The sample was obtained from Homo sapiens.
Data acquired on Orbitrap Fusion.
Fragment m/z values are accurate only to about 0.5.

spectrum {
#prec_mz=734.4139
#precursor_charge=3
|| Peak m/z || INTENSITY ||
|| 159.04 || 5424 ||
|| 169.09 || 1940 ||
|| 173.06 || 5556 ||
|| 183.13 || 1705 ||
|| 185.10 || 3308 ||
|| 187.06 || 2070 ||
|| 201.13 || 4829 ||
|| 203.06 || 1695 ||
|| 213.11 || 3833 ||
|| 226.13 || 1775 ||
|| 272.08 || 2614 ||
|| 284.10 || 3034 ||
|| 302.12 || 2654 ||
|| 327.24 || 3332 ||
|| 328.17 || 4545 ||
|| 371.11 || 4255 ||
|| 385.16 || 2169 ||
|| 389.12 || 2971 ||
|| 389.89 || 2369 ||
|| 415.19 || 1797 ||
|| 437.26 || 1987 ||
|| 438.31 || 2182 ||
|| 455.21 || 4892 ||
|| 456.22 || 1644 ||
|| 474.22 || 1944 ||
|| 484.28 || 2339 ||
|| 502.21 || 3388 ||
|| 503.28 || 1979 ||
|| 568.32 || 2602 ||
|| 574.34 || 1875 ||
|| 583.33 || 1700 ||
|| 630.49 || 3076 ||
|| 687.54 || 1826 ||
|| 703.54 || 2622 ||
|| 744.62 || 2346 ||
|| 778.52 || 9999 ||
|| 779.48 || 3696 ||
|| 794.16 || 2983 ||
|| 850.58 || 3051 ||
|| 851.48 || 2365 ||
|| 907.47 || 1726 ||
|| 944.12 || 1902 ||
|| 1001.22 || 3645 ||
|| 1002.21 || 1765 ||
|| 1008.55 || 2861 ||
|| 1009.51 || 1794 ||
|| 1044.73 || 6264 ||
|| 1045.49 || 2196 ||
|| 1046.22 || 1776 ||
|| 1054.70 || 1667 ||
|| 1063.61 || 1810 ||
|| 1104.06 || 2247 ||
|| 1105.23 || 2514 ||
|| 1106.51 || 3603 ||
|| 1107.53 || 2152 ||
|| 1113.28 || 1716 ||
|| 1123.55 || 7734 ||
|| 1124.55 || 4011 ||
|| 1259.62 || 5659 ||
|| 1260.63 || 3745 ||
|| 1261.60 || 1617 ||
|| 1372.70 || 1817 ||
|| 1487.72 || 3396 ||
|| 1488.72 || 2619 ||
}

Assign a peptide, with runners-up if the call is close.
ISDSVLVDIK(+8.01)DTEPLIQTAK(+8.01)
Confidence in the match: high, 99%
Alternatives: nothing close

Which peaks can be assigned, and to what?
a2 (173.06), b2-H2O (183.13), b2 (201.13), y2 (226.13), y3 (327.24), b4-H2O (385.16), y4-H2O (437.26), y4 (455.21), y4 isotope (456.22), a5 (474.22), b5-H2O (484.28), b5 (502.21), y5 (568.32), y11++ (630.49), b13-H2O++ (703.54), y13++ (744.62), y7 (778.52), y7 isotope (779.48), y14++ (794.16), y15++ (850.58), y8 (907.47), y18++ (1001.22), y9 (1008.55), y9 isotope (1009.51), y19++ (1044.73), y10 (1123.55), y10 isotope (1124.55), y11 (1259.62), y11 isotope (1260.63), y12 (1372.70), y13 (1487.72), y13 isotope (1488.72)